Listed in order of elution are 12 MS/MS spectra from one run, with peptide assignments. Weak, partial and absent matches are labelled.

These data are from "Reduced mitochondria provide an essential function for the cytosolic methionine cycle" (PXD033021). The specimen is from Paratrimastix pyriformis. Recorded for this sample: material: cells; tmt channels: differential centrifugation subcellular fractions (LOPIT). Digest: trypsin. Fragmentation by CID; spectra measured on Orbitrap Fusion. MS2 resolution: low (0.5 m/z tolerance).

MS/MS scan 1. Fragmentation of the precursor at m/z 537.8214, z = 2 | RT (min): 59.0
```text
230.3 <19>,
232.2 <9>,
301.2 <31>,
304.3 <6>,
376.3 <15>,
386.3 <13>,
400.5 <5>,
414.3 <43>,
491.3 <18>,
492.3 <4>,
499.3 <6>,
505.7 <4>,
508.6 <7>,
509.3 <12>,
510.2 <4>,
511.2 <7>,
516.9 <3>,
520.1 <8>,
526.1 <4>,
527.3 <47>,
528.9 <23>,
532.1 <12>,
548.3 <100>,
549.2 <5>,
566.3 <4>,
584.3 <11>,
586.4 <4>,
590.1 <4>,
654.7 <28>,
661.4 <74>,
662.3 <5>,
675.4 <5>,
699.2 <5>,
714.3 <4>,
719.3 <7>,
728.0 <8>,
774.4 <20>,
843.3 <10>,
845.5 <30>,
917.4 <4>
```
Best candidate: TQAILGDK[+229.1629] [99%]
Annotated peaks: 230.3 -> b2, 301.2 -> b3, 376.3 -> y1, 414.3 -> b4, 491.3 -> y2, 492.3 -> y2 M+1, 499.3 -> a5, 509.3 -> b5-H2O, 527.3 -> b5, 528.9 -> precursor-H2O²⁺, 548.3 -> y3, 549.2 -> y3 M+1, 566.3 -> b6-H2O, 584.3 -> b6, 661.4 -> y4, 662.3 -> y4 M+1, 774.4 -> y5, 845.5 -> y6

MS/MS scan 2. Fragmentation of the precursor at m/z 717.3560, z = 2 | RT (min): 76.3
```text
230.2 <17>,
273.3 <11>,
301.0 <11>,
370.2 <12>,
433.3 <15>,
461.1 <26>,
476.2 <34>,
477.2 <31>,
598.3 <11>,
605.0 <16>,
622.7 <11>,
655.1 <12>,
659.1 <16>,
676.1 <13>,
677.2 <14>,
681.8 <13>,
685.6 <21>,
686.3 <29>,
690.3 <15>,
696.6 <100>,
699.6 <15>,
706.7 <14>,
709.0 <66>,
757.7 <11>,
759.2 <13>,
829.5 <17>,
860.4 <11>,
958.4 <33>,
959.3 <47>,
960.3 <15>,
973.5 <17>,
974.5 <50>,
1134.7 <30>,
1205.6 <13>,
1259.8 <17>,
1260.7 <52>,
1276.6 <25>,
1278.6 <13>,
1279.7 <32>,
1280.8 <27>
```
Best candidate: [+229.1629]-AC[+57.0215]PTVAEWDR [99%]
Annotated peaks: 273.3 -> a1, 301.0 -> b1, 433.3 -> a2, 461.1 -> b2, 476.2 -> y3, 605.0 -> y4, 659.1 -> b4 or y5-NH3, 676.1 -> y5, 829.5 -> b6, 958.4 -> b7, 973.5 -> y8, 1259.8 -> b9

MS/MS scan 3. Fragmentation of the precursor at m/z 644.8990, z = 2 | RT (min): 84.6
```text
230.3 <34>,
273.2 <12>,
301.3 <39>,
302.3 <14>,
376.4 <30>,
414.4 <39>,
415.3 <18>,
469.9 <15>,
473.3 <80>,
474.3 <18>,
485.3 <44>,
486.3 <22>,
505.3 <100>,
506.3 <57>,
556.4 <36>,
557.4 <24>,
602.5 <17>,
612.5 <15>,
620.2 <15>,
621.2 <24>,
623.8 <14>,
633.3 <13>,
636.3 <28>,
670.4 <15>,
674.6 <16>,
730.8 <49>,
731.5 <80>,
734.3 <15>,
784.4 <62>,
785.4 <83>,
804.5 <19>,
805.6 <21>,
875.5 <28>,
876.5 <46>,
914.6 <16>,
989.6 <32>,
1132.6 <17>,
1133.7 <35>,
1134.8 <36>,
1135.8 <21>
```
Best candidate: [+229.1629]-AIAALN[+0.9840]EK[+229.1629] [98%]
Annotated peaks: 273.2 -> a1, 301.3 -> b1, 376.4 -> y1, 414.4 -> b2, 485.3 -> b3, 505.3 -> y2, 556.4 -> b4, 620.2 -> y3, 784.4 -> b6, 804.5 -> y5, 875.5 -> y6

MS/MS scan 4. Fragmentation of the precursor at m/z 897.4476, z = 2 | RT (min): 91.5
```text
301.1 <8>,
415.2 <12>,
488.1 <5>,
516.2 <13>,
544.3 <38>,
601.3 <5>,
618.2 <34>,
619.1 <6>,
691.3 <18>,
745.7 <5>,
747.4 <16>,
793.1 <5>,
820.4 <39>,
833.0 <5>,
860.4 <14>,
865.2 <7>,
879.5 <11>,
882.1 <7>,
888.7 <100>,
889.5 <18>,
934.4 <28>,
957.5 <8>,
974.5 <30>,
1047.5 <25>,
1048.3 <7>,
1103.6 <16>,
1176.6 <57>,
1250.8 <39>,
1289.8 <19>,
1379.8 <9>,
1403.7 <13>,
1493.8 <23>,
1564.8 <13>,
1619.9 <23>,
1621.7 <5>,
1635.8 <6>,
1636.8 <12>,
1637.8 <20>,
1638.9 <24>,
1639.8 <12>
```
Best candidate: [+229.1629]-ANEFQ[+0.9840]NIELNSER [99%]
Annotated peaks: 301.1 -> b1, 415.2 -> b2, 516.2 -> a3, 544.3 -> b3, 601.3 -> y5-NH3, 618.2 -> y5, 619.1 -> y5 M+1, 691.3 -> b4, 747.4 -> y6, 820.4 -> b5, 860.4 -> y7, 888.7 -> precursor-H2O²⁺, 934.4 -> b6, 957.5 -> y8-NH3, 974.5 -> y8, 1047.5 -> b7, 1048.3 -> b7 M+1, 1103.6 -> y9, 1176.6 -> b8, 1250.8 -> y10, 1289.8 -> b9, 1379.8 -> y11, 1403.7 -> b10, 1493.8 -> y12, 1619.9 -> b12

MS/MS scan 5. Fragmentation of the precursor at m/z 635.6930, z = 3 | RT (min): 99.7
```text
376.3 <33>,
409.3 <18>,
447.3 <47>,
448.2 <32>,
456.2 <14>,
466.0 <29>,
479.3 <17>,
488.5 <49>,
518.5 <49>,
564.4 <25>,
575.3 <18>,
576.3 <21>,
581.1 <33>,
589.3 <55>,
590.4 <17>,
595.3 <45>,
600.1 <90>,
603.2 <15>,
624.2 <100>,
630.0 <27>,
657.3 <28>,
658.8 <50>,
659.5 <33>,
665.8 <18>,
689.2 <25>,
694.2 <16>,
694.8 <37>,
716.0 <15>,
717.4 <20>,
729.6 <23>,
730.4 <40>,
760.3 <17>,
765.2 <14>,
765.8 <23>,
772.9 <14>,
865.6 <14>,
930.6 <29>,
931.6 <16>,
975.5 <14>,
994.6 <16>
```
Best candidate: [+229.1629]-FVEFIQ[+0.9840]GHQAAAK[+229.1629] [98%]
Annotated peaks: 376.3 -> y1, 447.3 -> y2, 456.2 -> y7²⁺, 518.5 -> y3, 589.3 -> y4, 590.4 -> y4 M+1, 595.3 -> b8²⁺, 630.0 -> precursor-H2O³⁺, 658.8 -> b9²⁺, 694.8 -> b10²⁺, 717.4 -> y5, 765.2 -> y12²⁺, 865.6 -> b5, 994.6 -> b6

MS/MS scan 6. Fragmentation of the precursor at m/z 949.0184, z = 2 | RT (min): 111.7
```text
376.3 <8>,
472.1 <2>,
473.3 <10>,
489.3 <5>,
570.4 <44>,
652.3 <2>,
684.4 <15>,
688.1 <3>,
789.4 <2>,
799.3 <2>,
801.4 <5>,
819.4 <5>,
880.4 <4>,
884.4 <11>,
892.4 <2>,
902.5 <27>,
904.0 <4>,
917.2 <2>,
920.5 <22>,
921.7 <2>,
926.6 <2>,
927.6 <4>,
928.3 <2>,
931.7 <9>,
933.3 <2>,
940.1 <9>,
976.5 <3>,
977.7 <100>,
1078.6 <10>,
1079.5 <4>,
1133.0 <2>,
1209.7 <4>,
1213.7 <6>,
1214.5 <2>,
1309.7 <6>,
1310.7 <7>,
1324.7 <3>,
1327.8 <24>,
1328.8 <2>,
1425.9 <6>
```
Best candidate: TGSLLTDMTPPVNPPK[+229.1629] [99%]
Annotated peaks: 376.3 -> y1, 472.1 -> b5, 473.3 -> y2, 570.4 -> y3, 684.4 -> y4, 801.4 -> b8-H2O, 819.4 -> b8, 880.4 -> y6, 892.4 -> a9, 902.5 -> b9-H2O, 920.5 -> b9, 940.1 -> precursor-H2O²⁺, 977.7 -> y7, 1078.6 -> y8, 1079.5 -> y8 M+1, 1209.7 -> y9, 1213.7 -> b12, 1214.5 -> b12 M+1, 1309.7 -> b13-H2O, 1310.7 -> b13-NH3, 1324.7 -> y10, 1327.8 -> b13, 1328.8 -> b13 M+1, 1425.9 -> y11

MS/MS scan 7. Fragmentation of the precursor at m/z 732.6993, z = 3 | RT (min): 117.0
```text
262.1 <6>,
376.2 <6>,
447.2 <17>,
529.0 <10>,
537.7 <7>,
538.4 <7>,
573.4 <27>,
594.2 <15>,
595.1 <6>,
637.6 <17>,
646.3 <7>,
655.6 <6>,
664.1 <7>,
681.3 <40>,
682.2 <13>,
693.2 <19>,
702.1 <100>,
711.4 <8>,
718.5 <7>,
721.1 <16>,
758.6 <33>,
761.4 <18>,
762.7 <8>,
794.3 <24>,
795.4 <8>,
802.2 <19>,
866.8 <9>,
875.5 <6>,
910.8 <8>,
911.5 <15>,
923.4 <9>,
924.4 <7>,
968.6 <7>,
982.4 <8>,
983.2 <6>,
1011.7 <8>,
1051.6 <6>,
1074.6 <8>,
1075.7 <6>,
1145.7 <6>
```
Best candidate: [+229.1629]-IW[+3.9949]LDPSEAQEISM[+15.9949]ANSR [85%]
Annotated peaks: 262.1 -> y2, 376.2 -> y3, 447.2 -> y4, 537.7 -> b7²⁺, 573.4 -> b8²⁺, 594.2 -> y5, 595.1 -> y5 M+1, 637.6 -> b9²⁺, 646.3 -> b3, 681.3 -> y6, 682.2 -> y6 M+1, 702.1 -> b10²⁺, 718.5 -> y13²⁺, 758.6 -> b11²⁺, 761.4 -> b4, 794.3 -> y7, 795.4 -> y7 M+1, 802.2 -> b12²⁺, 875.5 -> b13²⁺, 910.8 -> b14²⁺, 923.4 -> y8, 924.4 -> y8 M+1, 1011.7 -> b16²⁺, 1051.6 -> y9, 1074.6 -> b7, 1075.7 -> b7 M+1, 1145.7 -> b8

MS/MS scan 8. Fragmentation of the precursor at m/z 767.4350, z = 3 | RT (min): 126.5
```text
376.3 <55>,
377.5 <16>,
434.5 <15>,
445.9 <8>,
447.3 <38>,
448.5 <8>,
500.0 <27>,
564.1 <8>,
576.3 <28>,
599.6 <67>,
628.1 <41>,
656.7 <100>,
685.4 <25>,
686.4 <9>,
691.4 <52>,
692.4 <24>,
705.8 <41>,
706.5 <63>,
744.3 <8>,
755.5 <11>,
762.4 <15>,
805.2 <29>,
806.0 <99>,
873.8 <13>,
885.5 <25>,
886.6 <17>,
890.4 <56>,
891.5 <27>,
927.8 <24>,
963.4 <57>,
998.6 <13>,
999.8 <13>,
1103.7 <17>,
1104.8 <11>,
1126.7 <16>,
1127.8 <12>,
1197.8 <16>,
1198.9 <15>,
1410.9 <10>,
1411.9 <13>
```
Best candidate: [+229.1629]-ENVISILQAGGVQADQ[+0.9840]AK[+229.1629] [99%]
Annotated peaks: 376.3 -> y1, 377.5 -> y1 M+1, 445.9 -> y6²⁺, 447.3 -> y2, 448.5 -> y2 M+1, 500.0 -> b7²⁺, 564.1 -> b8²⁺, 576.3 -> y3, 599.6 -> b9²⁺, 628.1 -> b10²⁺, 656.7 -> b11²⁺, 685.4 -> b4, 686.4 -> b4 M+1, 691.4 -> y4, 692.4 -> y4 M+1, 705.8 -> b12²⁺, 744.3 -> y5-H2O or a5, 762.4 -> y5, 885.5 -> b6, 886.6 -> b6 M+1, 890.4 -> y6, 891.5 -> y6 M+1, 927.8 -> b16²⁺, 963.4 -> b17²⁺, 998.6 -> b7, 1103.7 -> y9, 1104.8 -> y9 M+1, 1126.7 -> b8, 1127.8 -> b8 M+1, 1197.8 -> b9, 1198.9 -> b9 M+1, 1410.9 -> b12

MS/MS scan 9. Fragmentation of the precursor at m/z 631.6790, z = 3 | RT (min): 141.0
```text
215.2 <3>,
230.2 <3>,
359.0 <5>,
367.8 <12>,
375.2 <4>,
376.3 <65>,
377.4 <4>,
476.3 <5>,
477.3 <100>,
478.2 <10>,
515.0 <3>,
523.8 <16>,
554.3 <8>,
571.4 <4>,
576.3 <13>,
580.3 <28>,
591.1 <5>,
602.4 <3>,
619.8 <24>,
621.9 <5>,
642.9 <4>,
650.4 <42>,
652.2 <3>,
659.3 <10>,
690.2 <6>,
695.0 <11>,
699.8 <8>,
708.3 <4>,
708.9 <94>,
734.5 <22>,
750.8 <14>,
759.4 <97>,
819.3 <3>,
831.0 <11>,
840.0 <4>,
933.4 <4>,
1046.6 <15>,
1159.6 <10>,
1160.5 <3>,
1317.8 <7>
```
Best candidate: TLC[+57.0215]SEVENLITGVTK[+229.1629] [99%]
Annotated peaks: 215.2 -> b2, 367.8 -> y5²⁺, 375.2 -> b3, 376.3 -> y1, 377.4 -> y1 M+1, 477.3 -> y2, 478.2 -> y2 M+1, 515.0 -> b9-H2O²⁺, 523.8 -> b9²⁺, 571.4 -> b10-H2O²⁺, 576.3 -> y3, 580.3 -> b10²⁺, 591.1 -> b5, 602.4 -> y9²⁺, 621.9 -> b11-H2O²⁺, 642.9 -> y10-H2O²⁺, 650.4 -> b12-H2O²⁺, 652.2 -> y10²⁺, 659.3 -> b12²⁺, 690.2 -> b6, 699.8 -> b13-H2O²⁺, 708.9 -> b13²⁺, 734.5 -> y5, 759.4 -> b14²⁺, 819.3 -> b7, 831.0 -> y13-H2O²⁺, 840.0 -> y13²⁺, 933.4 -> b8, 1046.6 -> b9, 1159.6 -> b10, 1160.5 -> b10 M+1, 1317.8 -> b12

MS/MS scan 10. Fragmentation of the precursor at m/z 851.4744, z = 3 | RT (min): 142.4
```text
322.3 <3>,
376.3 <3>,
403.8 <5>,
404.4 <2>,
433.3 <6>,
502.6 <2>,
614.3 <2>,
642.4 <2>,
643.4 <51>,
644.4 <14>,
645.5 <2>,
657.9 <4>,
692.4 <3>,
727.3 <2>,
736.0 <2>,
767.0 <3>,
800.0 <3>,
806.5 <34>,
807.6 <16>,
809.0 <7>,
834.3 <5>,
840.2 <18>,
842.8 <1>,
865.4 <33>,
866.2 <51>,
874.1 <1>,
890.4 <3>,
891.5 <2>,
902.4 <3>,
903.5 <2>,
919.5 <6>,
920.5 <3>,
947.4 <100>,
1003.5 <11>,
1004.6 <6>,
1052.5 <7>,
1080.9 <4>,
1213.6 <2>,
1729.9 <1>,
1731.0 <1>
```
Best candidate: [+229.1629]-SPDEM[+15.9949]LTPLTSSQIYPLGK[+229.1629] with an M+1 precursor [80%]
Annotated peaks: 322.3 -> y4²⁺, 376.3 -> y1, 403.8 -> y5²⁺, 433.3 -> y2, 643.4 -> y4, 644.4 -> y4 M+1, 767.0 -> y12²⁺, 806.5 -> y5, 807.6 -> y5 M+1, 890.4 -> a6, 919.5 -> y6, 920.5 -> y6 M+1, 947.4 -> y15²⁺

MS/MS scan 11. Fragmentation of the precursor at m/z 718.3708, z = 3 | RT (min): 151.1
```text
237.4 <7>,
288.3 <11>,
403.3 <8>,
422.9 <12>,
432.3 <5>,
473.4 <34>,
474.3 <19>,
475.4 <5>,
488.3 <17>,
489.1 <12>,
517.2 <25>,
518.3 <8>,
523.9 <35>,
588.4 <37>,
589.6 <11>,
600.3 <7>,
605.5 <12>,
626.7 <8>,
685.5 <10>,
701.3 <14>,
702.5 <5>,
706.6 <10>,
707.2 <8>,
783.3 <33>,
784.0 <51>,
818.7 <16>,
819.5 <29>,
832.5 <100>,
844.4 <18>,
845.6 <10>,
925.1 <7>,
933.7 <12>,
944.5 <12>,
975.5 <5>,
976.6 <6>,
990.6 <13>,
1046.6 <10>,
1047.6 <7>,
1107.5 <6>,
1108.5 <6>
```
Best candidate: [+229.1629]-TTPALMMAYDQLANDLR [99%]
Annotated peaks: 288.3 -> y2, 403.3 -> y3, 422.9 -> b6²⁺, 432.3 -> b2, 488.3 -> b7²⁺, 517.2 -> y4, 518.3 -> y4 M+1, 523.9 -> b8²⁺, 588.4 -> y5, 600.3 -> b4, 605.5 -> b9²⁺, 685.5 -> a5, 701.3 -> y6, 783.3 -> b12²⁺, 844.4 -> b6, 845.6 -> b6 M+1, 933.7 -> b15²⁺, 944.5 -> y8, 975.5 -> b7, 1046.6 -> b8, 1047.6 -> b8 M+1, 1107.5 -> y9

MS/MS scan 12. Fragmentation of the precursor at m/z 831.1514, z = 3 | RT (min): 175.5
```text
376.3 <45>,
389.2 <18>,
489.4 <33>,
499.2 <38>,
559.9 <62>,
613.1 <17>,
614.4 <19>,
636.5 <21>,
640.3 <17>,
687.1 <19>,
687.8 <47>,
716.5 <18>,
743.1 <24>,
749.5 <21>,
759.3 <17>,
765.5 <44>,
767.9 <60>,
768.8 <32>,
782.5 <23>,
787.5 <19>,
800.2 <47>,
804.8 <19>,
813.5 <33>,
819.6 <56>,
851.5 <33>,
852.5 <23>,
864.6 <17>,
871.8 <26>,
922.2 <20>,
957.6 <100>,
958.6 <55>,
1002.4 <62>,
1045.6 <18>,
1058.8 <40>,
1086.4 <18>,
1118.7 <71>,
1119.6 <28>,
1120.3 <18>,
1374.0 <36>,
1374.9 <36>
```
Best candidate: [+229.1629]-VAVPFTLPN[+0.9840]GFPAVTNFIK[+229.1629] [80%]
Annotated peaks: 376.3 -> y1, 489.4 -> y2, 499.2 -> b3, 559.9 -> y8²⁺, 614.4 -> b10²⁺, 636.5 -> y3, 687.8 -> b11²⁺, 767.9 -> y12²⁺, 851.5 -> y5, 852.5 -> y5 M+1, 871.8 -> b15²⁺, 957.6 -> b7, 958.6 -> b7 M+1, 1002.4 -> b17²⁺, 1058.8 -> b18²⁺, 1118.7 -> y8, 1119.6 -> y8 M+1